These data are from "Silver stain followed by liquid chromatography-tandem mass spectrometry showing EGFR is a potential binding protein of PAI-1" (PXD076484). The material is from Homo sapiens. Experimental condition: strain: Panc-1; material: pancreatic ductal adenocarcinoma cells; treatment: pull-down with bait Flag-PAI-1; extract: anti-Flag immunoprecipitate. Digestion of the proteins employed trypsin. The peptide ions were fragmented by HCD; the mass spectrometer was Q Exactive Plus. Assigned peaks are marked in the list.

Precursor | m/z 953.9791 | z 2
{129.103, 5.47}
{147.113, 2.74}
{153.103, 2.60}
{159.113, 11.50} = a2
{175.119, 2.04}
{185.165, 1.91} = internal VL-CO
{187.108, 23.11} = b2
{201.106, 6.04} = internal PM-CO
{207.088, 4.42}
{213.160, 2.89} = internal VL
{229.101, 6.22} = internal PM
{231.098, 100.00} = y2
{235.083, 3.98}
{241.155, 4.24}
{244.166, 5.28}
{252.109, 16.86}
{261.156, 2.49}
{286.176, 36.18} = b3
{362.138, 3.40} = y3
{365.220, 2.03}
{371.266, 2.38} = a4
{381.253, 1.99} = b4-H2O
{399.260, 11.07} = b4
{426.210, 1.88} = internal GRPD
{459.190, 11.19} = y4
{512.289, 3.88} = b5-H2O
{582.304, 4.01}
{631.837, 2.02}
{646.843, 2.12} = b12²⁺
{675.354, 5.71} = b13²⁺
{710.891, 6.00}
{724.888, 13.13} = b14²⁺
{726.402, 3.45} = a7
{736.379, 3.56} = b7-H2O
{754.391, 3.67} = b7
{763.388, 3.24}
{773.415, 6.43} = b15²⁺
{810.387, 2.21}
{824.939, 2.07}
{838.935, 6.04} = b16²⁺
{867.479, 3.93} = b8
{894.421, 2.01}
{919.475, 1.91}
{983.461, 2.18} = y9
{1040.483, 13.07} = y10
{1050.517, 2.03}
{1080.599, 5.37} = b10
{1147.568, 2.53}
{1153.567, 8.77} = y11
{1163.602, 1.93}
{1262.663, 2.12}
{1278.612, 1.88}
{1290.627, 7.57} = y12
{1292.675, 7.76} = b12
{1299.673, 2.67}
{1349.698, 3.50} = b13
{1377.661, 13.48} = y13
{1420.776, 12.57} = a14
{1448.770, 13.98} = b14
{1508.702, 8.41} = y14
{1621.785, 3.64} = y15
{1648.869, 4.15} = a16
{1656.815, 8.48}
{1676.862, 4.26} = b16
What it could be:
1. SVVLMSHLGRPDGVPMPD (99%)
PTMs: none | Molecular formula: C82H135N23O25S2 | Mass error: -0.2 ppm | Share of listed intensity explained: 80% | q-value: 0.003 | Organism: Homo sapiens